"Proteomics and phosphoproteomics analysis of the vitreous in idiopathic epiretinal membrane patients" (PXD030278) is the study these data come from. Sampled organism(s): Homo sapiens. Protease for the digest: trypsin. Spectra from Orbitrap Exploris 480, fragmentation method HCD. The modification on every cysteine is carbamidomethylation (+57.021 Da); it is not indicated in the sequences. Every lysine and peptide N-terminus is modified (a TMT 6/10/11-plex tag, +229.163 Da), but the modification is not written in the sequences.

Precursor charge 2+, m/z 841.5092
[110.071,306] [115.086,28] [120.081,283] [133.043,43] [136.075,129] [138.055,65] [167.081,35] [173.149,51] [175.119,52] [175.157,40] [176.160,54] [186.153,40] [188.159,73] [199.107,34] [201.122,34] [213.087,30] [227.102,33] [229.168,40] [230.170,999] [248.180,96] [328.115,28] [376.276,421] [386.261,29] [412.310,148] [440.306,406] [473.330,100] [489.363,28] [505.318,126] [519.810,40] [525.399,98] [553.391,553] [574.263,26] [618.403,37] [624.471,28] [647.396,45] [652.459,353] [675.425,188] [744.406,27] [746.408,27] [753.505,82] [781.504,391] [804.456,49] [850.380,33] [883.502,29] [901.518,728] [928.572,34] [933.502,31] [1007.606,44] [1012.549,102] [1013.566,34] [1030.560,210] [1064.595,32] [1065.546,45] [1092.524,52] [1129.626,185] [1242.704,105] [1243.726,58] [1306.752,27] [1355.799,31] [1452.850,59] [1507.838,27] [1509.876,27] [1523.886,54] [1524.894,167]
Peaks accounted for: y1 +K = 376.276, y2 +E = 505.318, y3 +L = 618.403, y4 +G = 675.425, y6 +PE = 901.518, y7 +E = 1030.560, y8 +V = 1129.626, y9 +L = 1242.704, y10 +L = 1355.799, b2 +PL = 440.306, b3 +L = 553.391, b4 +V = 652.459, b5 +E = 781.504, b7 +PE = 1007.606, b10 +GLE = 1306.752, y6-18 = 883.502, y7-18 = 1012.549, a2 = 412.310, a3 = 525.399, a5 = 753.505, int(EP-28) = 199.107, int(EP) = 227.102, cleaved tag = 230.170
Ranking:
  PLLVEPEGLEK | 99%
Calculated mass: 1681.0068 Da
Bonds covered: 9 of 10
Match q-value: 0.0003
Measured neutral mass: 1681.004 Da
Order taken from the database: P6-E7